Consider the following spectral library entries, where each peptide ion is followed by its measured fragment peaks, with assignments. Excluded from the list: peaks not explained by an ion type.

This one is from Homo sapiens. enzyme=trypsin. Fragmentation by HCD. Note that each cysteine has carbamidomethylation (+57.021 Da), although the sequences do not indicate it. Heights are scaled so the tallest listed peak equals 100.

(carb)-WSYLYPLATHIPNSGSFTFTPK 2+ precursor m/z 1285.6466
mz 1182.5801 intens 100 = y11
mz 462.1771 intens 82 = b3-H2O
mz 480.1875 intens 81 = b3
mz 593.2681 intens 76 = b4
mz 244.1653 intens 48 = y2
mz 907.9767 intens 35 = y17^2
mz 136.0758 intens 35 = immonium Y
mz 317.1243 intens 26 = b2
mz 120.0810 intens 25 = immonium F
mz 1814.9380 intens 24 = y17
mz 299.1128 intens 24 = b2-H2O
mz 633.3712 intens 22 = internal-PLATHI
mz 129.1024 intens 21 = y1-H2O
mz 147.1126 intens 19 = y1
mz 1388.6986 intens 17 = b11
mz 345.2136 intens 16 = y3
mz 989.5075 intens 15 = y18^2
mz 520.2897 intens 15 = internal-PLATH
mz 1295.6619 intens 13 = y12
mz 756.3322 intens 13 = b5
mz 1432.7338 intens 13 = y13
mz 1533.7734 intens 13 = y14
mz 282.1813 intens 12 = internal-PLA
mz 230.0934 intens 11 = b1
mz 233.1279 intens 10 = internal-YP-CO
mz 211.1443 intens 10 = internal-PL
mz 130.0865 intens 10 = y1-NH3
mz 226.1541 intens 10 = y2-H2O
mz 1276.6451 intens 9 = precursor-H2O^2
mz 492.2872 intens 9 = y4
mz 1275.6129 intens 9 = b10
mz 1164.5614 intens 8 = y11-H2O
mz 110.0716 intens 8 = immonium H
mz 261.1247 intens 8 = internal-YP
mz 364.1871 intens 8 = internal-SYL
mz 183.1491 intens 8 = internal-PL-CO
mz 159.0922 intens 7 = immonium W
Certainty: high, 99%

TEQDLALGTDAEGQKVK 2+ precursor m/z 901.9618
mz 1032.5322 intens 100 = y10
mz 1145.6174 intens 70 = y11
mz 1216.6549 intens 62 = y12
mz 474.1828 intens 35 = b4
mz 658.3045 intens 31 = b6
mz 231.0977 intens 18 = b2
mz 975.5083 intens 17 = y9
mz 244.0932 intens 17 = internal-QD
mz 101.0714 intens 16 = immonium Q
mz 786.9170 intens 16 = y15^2
mz 759.4368 intens 15 = y7
mz 587.2672 intens 15 = b5
mz 640.2924 intens 14 = b6-H2O
mz 893.4518 intens 14 = precursor-NH3^2
mz 559.3608 intens 14 = y5
mz 1329.7367 intens 13 = y13
mz 569.2538 intens 13 = b5-H2O
mz 129.1025 intens 12 = y1-H2O
mz 874.4617 intens 11 = y8
mz 203.1030 intens 11 = a2
mz 559.2737 intens 11 = a5
mz 771.3939 intens 10 = b7
mz 359.1572 intens 9 = b3
mz 892.9569 intens 9 = precursor-H2O^2
mz 374.2767 intens 8 = y3
mz 300.1567 intens 8 = internal-DLA
mz 753.3770 intens 8 = b7-H2O
mz 778.4028 intens 8 = y15-NH3^2
mz 1014.5225 intens 7 = y10-H2O
mz 456.1746 intens 7 = b4-H2O
mz 357.1786 intens 7 = internal-QDL
mz 355.1249 intens 6 = internal-EQD-H2O
mz 665.3721 intens 6 = y13^2
mz 428.2170 intens 6 = internal-QDLA
mz 147.1132 intens 5 = y1
mz 1127.6124 intens 3 = y11-H2O
mz 229.1196 intens 3 = internal-DL
mz 828.4079 intens 3 = b8
mz 373.1361 intens 2 = internal-EQD
mz 810.3966 intens 2 = b8-H2O
mz 688.3990 intens 2 = y6
mz 130.0870 intens 2 = y1-NH3
Certainty: high, 99%